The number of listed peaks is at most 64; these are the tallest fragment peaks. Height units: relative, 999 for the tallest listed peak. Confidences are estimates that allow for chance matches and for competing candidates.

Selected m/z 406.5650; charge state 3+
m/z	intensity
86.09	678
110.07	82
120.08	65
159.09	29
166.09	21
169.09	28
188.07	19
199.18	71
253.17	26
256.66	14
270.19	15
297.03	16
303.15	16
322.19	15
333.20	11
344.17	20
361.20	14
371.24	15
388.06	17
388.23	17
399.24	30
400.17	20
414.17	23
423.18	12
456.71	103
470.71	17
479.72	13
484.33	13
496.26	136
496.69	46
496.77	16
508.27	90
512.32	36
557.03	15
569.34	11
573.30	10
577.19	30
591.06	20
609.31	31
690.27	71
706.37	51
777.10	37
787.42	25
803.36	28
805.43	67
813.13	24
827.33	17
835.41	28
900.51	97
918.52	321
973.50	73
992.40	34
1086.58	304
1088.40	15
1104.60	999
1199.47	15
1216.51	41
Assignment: ILREPTFRW
Probability correct: 0.99
Mods: none | Precursor error: +1.2 ppm | Intensity explained: 49% | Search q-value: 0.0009 | Observed mass: 1216.673 Da | Order not fixed by the main ion series: R8-W9
Fragment annotation:
120.08  imm(F)
159.09  imm(W)
199.18  a_2+
256.66  b_4++
270.19  int(LR)
344.17  y_2-NH3+
361.20  y_2+
399.24  int(LRE)
484.33  a_4+
496.26  y_7++
508.27  y_3+
512.32  b_4+
609.31  y_4+
706.37  y_5+
835.41  y_6+
973.50  y_7-H2O+
1086.58  y_8-H2O+
1104.60  y_8+

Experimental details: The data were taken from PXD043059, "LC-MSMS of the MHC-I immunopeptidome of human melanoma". The specimen is from Homo sapiens. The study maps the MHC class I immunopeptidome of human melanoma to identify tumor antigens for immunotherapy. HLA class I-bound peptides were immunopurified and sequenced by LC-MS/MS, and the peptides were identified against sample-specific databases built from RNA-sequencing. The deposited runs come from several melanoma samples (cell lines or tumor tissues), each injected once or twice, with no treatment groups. Sample details: extract: MHC class I immunoprecipitated peptides. The spectra come from peptides that were not subjected to protease digestion. Spectra from orbitrap.